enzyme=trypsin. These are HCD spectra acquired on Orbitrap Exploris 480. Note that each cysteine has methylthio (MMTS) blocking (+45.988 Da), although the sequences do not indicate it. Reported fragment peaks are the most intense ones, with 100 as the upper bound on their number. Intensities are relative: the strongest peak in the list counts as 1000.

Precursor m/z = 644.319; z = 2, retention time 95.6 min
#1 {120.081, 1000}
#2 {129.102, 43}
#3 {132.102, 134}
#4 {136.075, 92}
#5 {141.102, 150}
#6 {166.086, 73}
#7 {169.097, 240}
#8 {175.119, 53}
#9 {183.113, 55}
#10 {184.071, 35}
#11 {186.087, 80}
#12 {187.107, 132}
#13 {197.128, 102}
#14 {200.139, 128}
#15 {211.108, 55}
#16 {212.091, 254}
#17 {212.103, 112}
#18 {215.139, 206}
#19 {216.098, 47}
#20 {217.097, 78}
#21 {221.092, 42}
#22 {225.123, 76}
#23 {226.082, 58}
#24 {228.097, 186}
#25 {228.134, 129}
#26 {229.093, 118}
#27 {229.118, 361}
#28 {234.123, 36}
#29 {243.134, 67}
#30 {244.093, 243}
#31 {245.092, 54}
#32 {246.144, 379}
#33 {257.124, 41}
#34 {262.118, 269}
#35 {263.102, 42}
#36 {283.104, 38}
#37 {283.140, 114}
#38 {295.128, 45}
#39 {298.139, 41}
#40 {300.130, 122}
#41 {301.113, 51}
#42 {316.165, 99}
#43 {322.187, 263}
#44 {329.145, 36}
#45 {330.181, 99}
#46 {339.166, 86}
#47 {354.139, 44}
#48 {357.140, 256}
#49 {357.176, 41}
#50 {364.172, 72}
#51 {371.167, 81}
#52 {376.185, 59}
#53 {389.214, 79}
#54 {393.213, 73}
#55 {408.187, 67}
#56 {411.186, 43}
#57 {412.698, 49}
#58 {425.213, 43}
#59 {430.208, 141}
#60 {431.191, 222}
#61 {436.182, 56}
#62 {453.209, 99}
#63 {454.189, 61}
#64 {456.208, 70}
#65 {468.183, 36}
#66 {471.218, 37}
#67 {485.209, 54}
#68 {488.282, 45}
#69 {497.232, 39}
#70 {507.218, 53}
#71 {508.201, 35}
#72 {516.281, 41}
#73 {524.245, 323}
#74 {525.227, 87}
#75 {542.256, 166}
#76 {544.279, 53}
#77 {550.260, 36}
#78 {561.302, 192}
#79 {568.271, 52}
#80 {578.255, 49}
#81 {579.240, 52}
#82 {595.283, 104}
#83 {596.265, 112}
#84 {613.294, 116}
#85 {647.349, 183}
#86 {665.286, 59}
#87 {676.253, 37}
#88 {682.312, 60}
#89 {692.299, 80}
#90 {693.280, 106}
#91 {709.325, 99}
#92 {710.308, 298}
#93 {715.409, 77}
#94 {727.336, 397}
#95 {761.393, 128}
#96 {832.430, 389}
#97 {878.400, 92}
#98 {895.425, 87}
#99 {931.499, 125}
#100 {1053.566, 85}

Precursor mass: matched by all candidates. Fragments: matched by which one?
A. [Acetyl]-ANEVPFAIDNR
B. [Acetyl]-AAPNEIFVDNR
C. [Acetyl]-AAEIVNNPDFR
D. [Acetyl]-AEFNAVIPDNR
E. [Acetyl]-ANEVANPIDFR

E ([Acetyl]-ANEVANPIDFR). The matched b and y ions number 6 for A, 2 for B, 2 for C, 1 for D and 9 for E.

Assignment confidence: very high, 99%
Explained peaks: 120.081: imm(F) | 175.119: y1 | 228.097: b2 | 283.140: internal-ANP | 322.187: y2 | 329.145: a3 | 357.140: b3 | 376.185: internal-IDF | 456.208: b4 | 647.349: y5 | 761.393: y6 | 832.430: y7 | 931.499: y8